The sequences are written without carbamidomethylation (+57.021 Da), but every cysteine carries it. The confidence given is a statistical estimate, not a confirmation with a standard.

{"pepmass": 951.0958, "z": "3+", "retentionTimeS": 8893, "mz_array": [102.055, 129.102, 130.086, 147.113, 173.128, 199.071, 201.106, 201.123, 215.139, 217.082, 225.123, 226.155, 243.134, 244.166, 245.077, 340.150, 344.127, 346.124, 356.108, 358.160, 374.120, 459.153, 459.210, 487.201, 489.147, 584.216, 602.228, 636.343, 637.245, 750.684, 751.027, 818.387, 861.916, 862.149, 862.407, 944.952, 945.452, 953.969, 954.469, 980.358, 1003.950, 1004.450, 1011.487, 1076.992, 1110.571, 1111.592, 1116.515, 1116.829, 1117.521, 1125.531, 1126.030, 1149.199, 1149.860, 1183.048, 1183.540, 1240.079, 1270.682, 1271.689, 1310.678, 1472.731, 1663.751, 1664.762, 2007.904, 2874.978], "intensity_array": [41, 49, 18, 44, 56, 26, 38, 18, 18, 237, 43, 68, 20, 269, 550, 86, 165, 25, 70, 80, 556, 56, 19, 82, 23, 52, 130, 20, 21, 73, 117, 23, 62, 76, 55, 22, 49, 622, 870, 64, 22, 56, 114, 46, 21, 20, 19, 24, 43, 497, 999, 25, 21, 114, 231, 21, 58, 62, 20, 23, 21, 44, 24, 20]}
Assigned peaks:
mz,ion
102.055,immonium E
129.102,y1-H2O
130.086,y1-NH3
147.113,y1
215.139,int(EL-CO)
217.082,a2
225.123,int(EL-H2O)
226.155,y2-H2O
243.134,int(EL)
244.166,y2
245.077,b2
340.150,int(ELD-H2O)
344.127,int(DPM)
346.124,a3
356.108,b3-H2O
358.160,int(ELD)
374.120,b3
459.153,int(DPMD)
459.210,a4
487.201,b4
584.216,b5-H2O
602.228,b5
637.245,int(PSSYSD)
861.916,y16²⁺
944.952,y18-H2O²⁺
945.452,y18-NH3²⁺
953.969,y18²⁺
954.469,y18²⁺ iso1
1011.487,y19²⁺
1076.992,y20²⁺
1116.515,y21-H2O²⁺
1125.531,y21²⁺
1126.030,y21²⁺ iso1
1183.048,y22²⁺
1183.540,y22²⁺ iso1
1270.682,y12
1271.689,y12 iso1
1472.731,y14
Candidates: {"DEELDPMDPSSYSDAPRGTWSTGLPK": "strong, 90%"}
Elemental formula: C122H183N31O46S
Precursor mass error: +0.1 ppm
Intensity explained: 87%
Cleavages seen: 12 of 25
Protein: Polyglutamine-binding protein 1 (PQBP1, O60828)
Protein positions: 198-223
Order taken from the database: D1-E2, P9-S10, S11-Y12, S13-D14, A15-L24

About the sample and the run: The sample derives from Homo sapiens. The proteins had been digested by trypsin. MS/MS fragmentation: HCD.